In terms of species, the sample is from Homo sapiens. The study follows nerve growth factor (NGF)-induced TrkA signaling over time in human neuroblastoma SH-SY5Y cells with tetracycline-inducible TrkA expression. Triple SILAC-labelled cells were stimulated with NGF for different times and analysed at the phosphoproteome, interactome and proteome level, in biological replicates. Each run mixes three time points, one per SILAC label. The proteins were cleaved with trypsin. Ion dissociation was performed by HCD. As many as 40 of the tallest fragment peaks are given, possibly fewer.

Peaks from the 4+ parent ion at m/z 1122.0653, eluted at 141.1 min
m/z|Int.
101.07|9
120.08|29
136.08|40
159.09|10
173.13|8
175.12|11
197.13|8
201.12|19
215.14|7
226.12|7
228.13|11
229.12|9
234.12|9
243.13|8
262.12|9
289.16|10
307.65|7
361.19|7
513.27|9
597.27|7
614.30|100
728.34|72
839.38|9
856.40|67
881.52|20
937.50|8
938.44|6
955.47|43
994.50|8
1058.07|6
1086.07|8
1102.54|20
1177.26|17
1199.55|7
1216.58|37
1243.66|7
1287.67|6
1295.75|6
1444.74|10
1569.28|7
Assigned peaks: 175.12 y1 +R; 289.16 y2 +N; 614.30 y5 +PNN; 307.65 y5^2; 728.34 y6 +N; 856.40 y7 +Q; 955.47 y8 +V; 1102.54 y9 +F; 1216.58 y10 +N; 229.12 b2 +DL; 513.27 b5 +GNL; 881.52 b8 +VLR; 1295.75 b12; 937.50 b17^2; 1058.07 b19^2 +QI; 1243.66 b22^2 +KQD; 1177.26 b32^3; 597.27 y5-NH3; 839.38 y7-NH3; 938.44 y8-NH3; 1199.55 y10-NH3; 1444.74 b27-NH3^2; 1569.28 b29-H2O^2; 201.12 a2; 228.13 int NL; 234.12 int NF-CO; 262.12 int NF; 361.19 int NFV; 101.07 immonium Q; 120.08 immonium F; 136.08 immonium Y
Proposed sequence: DLGNLVLRPFGLSTENFQIKQDSSTGSYSINFVQNPNNNR picked at isotope +1
P(correct): 0.90
Chemical formula: C195H303N57O65 | Backbone bonds with an ion: 15 of 39 | From protein: Tetratricopeptide repeat protein 1 (TTC1, Q99614) | Location: 253-292 | Species: Homo sapiens | Precursor neutral mass: 4484.232 Da (M+1 peak) | Residues the ladder does not order: D1-L2, G3-L5, V6-R8, P9-L12, S13-F17, Q18-I19, K20-D22, S23-I30, P36-N38